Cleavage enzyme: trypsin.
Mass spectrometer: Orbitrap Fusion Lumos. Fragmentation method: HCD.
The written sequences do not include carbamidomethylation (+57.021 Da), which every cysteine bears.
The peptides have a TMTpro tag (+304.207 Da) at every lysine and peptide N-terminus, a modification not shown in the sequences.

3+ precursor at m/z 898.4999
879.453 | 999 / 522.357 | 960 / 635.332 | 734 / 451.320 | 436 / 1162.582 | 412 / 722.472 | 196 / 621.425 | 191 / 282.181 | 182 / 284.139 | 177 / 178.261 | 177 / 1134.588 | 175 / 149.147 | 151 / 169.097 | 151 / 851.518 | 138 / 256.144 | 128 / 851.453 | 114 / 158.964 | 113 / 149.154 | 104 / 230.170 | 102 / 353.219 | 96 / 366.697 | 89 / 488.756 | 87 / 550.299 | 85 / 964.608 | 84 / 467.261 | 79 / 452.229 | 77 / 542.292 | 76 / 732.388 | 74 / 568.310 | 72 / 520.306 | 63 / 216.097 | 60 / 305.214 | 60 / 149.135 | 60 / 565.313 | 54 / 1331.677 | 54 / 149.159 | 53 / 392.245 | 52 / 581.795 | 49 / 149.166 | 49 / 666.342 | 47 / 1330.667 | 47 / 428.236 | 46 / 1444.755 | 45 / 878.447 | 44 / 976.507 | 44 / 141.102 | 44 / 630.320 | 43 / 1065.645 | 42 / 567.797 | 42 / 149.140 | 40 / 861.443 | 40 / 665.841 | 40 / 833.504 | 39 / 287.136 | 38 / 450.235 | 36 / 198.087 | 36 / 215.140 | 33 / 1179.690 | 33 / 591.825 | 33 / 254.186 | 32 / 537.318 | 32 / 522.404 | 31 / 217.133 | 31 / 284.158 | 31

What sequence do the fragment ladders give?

Given a precursor m/z of 898.4999 and a charge of 3+, the neutral mass equals 2692.478 Da.

y ions: C-terminus first, starting mass water plus a proton (19.018):
y1 451.320: +432.302 = K(+304.21)
y2 522.357: +71.037 = A
y3 621.425: +99.068 = V
y4 722.472: +101.047 = T
y5 851.518: +129.046 = E
y6 964.608: +113.090 = L/I
y7 1065.645: +101.037 = T
y8 1179.690: +114.045 = N
Gap between the last y ion and the whole peptide (MH+): 1513.80 = a gap of unknown composition

Beginning at a proton (1.007), read the b ions from the N-terminus:
b1 392.245: +391.238 = S with the terminal +304.21
b2 520.306: +128.061 = Q
b3 635.332: +115.026 = D
b4 732.388: +97.056 = P
b5 879.453: +147.065 = F
b6 976.507: +97.054 = P
b7 1162.582: +186.075 = W
b9 1330.667: +168.085 = a gap that may be A + P (this step gives no order)

The complement of y 1179.690 lies 184.14 from b 1330.667: a gap that may be A + L/I (this step gives no order)

What the steps support is SQDPFPW[gap 168.085][gap 184.14]NTLETVAK; they leave the rest open. Mass does not tell L from I, so L stands for either.

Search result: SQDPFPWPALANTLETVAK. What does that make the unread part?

168.085 Da is PA, whose residues add up to 168.090.
184.14 Da is LA, whose residues add up to 184.121.
The whole peptide comes to 2692.472 Da, against 2692.478 measured.

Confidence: confident, 99%
Matched peaks:
| m/z | ion |
|---|---|
| 451.320 | y1 |
| 522.357 | y2 |
| 621.425 | y3 |
| 722.472 | y4 |
| 851.518 | y5 |
| 964.608 | y6 |
| 1065.645 | y7 |
| 1179.690 | y8 |
| 392.245 | b1 |
| 520.306 | b2 |
| 635.332 | b3 |
| 732.388 | b4 |
| 879.453 | b5 |
| 976.507 | b6 |
| 1162.582 | b7 |
| 1330.667 | b9 |
| 833.504 | y5-H2O |
| 861.443 | b5-H2O |
| 851.453 | a5 |
| 1134.588 | a7 |
| 141.102 | internal PA-CO |
| 169.097 | internal PA |
| 198.087 | internal NT-H2O |
| 215.140 | internal TL |
| 216.097 | internal NT |
| 256.144 | internal PW-CO |
| 282.181 | internal PAL |
| 284.139 | internal PW |
| 287.136 | internal ANT |
| 353.219 | internal PALA |
| 452.229 | internal PWPA |
| 467.261 | internal PALAN |
| 565.313 | internal PWPAL |
| 568.310 | internal PALANT |
| 305.214 | tag ion |
| 1331.677 | b9 isotope |